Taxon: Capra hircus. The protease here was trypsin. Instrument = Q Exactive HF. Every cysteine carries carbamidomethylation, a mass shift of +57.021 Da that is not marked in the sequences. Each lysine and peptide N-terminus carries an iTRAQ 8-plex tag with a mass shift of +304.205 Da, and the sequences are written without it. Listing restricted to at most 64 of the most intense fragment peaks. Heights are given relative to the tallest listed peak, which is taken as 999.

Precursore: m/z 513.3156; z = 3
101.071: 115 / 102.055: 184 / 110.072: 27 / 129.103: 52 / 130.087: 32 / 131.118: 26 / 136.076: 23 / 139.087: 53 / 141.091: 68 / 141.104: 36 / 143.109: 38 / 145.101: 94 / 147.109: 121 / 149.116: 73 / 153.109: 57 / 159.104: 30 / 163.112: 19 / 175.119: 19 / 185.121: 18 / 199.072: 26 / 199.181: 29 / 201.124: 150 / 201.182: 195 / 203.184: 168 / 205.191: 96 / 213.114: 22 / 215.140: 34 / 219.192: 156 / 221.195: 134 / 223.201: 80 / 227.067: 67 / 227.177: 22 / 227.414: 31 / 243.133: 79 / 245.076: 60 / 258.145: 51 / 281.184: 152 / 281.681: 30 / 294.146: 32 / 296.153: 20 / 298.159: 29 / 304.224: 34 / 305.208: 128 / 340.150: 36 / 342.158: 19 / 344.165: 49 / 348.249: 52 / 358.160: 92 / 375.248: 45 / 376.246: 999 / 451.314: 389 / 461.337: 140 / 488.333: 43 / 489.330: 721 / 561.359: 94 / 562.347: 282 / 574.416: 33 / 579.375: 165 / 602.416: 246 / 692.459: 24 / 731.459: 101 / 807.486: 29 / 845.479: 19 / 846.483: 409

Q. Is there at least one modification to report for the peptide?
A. No.

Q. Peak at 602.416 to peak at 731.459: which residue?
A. Taking the difference yields 129.043, in agreement with glutamate (E), residue mass 129.043.

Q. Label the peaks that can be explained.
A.
m/z 376.25: b1
m/z 489.33: b2
m/z 846.48: b5
m/z 451.31: y1
m/z 562.35: y2-NH3
m/z 602.42: b3
m/z 102.06: imm. E
m/z 579.38: y2
m/z 461.34: a2
m/z 101.07: imm. Q
m/z 731.46: b4
m/z 358.16: LED internal
m/z 243.13: LE internal
m/z 227.07: ED-H2O internal
m/z 245.08: ED internal
m/z 348.25: a1
m/z 340.15: LED-H2O internal
m/z 215.14: LE-CO internal
m/z 574.42: a3
m/z 281.68: y2-NH3++
m/z 199.18: IL-CO internal
m/z 807.49: y4
m/z 692.46: y3
m/z 227.18: IL internal

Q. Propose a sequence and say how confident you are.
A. AILEDIQK (0.99)

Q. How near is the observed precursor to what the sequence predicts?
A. The m/z should be 513.3185 in theory, so the error is -5.6 ppm.

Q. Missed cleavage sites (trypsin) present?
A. No.